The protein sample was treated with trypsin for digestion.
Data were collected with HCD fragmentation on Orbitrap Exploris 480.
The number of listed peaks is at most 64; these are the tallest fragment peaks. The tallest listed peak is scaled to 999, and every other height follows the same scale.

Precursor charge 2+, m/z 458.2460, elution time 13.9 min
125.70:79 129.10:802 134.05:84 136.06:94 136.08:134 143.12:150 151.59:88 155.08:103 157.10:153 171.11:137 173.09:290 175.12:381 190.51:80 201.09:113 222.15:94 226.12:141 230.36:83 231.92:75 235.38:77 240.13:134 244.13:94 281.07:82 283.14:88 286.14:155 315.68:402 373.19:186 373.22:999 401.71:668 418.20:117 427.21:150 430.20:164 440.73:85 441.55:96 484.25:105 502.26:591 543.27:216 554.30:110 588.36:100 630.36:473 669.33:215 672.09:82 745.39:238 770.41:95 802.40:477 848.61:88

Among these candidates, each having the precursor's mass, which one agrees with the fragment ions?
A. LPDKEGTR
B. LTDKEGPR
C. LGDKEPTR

C, i.e. LGDKEPTR. b and y ion matches: 3 for A, 3 for B and 12 for C.

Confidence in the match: confident, 99%
Explained peaks: 373.22 y3, 401.71 y7^2+, 502.26 y4, 802.40 y7, 630.36 y5, 315.68 y5^2+, 175.12 y1, 745.39 y6, 543.27 b5, 373.19 y6^2+, 430.20 int(GDKE), 286.14 b3, 143.12 a2, 171.11 b2, 484.25 y4-H2O, 244.13 int(DK)